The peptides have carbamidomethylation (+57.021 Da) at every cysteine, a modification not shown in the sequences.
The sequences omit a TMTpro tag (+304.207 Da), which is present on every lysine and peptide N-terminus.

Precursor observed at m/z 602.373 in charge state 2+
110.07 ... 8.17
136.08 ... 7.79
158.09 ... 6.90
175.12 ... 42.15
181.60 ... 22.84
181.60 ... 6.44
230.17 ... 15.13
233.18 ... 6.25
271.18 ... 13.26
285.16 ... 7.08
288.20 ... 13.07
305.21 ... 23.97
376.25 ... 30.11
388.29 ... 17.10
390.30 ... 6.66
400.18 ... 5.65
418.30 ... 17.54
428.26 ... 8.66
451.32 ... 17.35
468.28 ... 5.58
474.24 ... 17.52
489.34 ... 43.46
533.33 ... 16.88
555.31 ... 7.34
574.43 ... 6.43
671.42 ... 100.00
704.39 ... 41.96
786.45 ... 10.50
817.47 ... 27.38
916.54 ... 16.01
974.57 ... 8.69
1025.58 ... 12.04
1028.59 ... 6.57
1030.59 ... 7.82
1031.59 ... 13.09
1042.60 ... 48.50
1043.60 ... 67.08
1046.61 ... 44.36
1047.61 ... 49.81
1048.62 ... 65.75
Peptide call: IDGNLVIR
Match confidence: firm, 99%
PTMs: only the fixed ones | Formula: C47[13C]7H95N13[15N]2O15 | Monoisotopic mass: 1202.7308 Da | Protein's organism: Mus musculus | Precursor neutral mass: 1202.731 Da
Ions assigned:
110.07 ... 8.17 [?]
136.08 ... 7.79 [?]
158.09 ... 6.90 [y1-17]
175.12 ... 42.15 [y1]
181.60 ... 22.84 [?]
181.60 ... 6.44 [?]
230.17 ... 15.13 [?]
233.18 ... 6.25 [?]
271.18 ... 13.26 [y2-17]
285.16 ... 7.08 [GNL internal]
288.20 ... 13.07 [y2]
305.21 ... 23.97 [tag ion]
376.25 ... 30.11 [?]
388.29 ... 17.10 [?]
390.30 ... 6.66 [a1]
400.18 ... 5.65 [DGNL internal]
418.30 ... 17.54 [b1]
428.26 ... 8.66 [?]
451.32 ... 17.35 [?]
468.28 ... 5.58 [?]
474.24 ... 17.52 [?]
489.34 ... 43.46 [?]
533.33 ... 16.88 [b2]
555.31 ... 7.34 [?]
574.43 ... 6.43 [?]
671.42 ... 100.00 [y6]
704.39 ... 41.96 [b4]
786.45 ... 10.50 [y7]
817.47 ... 27.38 [b5]
916.54 ... 16.01 [b6]
974.57 ... 8.69 [?]
1025.58 ... 12.04 [?]
1028.59 ... 6.57 [?]
1030.59 ... 7.82 [?]
1031.59 ... 13.09 [?]
1042.60 ... 48.50 [?]
1043.60 ... 67.08 [?]
1046.61 ... 44.36 [?]
1047.61 ... 49.81 [?]
1048.62 ... 65.75 [?]

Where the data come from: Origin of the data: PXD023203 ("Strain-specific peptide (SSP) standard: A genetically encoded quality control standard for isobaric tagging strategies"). The sample was obtained from Mus musculus. Experimental condition: material: liver; mixed channels: liver from 8 mouse strains (129S1/SvImJ, A/J, C57BL/6J, CAST/EiJ, NOD/ShiLtJ, NZO/HlLtJ, PWK/PhJ, WSB/EiJ). The peptides result from digestion with trypsin. MS instrument: Orbitrap Eclipse | fragmentation: HCD.